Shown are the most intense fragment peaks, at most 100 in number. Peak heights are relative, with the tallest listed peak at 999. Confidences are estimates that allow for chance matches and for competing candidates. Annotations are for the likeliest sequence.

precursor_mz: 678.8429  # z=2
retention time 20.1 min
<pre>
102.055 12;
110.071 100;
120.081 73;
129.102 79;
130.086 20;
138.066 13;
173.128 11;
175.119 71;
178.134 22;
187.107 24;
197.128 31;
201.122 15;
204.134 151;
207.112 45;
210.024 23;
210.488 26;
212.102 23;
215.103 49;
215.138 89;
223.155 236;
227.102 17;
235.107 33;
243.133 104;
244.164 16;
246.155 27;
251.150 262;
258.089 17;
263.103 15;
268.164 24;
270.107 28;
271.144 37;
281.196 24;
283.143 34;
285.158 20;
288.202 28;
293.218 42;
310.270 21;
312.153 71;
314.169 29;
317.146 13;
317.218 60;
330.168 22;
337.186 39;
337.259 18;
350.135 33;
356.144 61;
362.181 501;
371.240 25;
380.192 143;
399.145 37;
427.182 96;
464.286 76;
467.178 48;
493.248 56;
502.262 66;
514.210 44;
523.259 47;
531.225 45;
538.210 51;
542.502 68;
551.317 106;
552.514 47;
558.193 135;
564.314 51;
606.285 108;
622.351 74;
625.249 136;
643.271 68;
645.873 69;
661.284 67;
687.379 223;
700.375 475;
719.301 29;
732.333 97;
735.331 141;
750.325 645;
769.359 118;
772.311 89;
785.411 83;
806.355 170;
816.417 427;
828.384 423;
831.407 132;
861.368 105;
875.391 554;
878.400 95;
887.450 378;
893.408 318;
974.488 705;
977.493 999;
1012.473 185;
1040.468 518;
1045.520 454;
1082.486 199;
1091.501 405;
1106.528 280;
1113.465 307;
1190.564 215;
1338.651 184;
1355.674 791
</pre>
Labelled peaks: y9 977.493, b8-H2O 875.391, b9 1040.468, b3-H2O 362.181, b8 893.408, y10 1106.528, b2 251.150, a2 223.155, a9 1012.473, y2 204.134, b3 380.192, b6 735.331, b5 606.285, y5 551.317, Imm-H 110.071, int. PEEA 427.182, y1-H2O 129.102, y4 464.286, y6 622.351, Imm-F 120.081, int. PEEASF 661.284, int. EPE 356.144, y3 317.218, int. PEEAS 514.210, y2-NH3 187.107, y1-NH3 130.086, Imm-E 102.055
Assignment: HLEPEEASFIGK
Chance of being right: 99%
Precursor mass error: -0.7 ppm; Bonds covered: 8 of 11; From protein: Mitochondrial NADH:ubiquinone oxidoreductase 32 kDa subunit (Gclp1, Q6S7R7); Species: Chlamydomonas reinhardtii; Neutral mass: 1355.671 Da

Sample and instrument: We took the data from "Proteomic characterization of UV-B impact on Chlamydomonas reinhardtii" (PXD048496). The sample is from Chlamydomonas reinhardtii. Sample details: material: cells, membrane-enriched pellet; treatment: control (UV-B blocked); time: 16 h; medium: High Salt Medium. Proteins were subjected to digestion with trypsin. Source instrument: Q Exactive HF.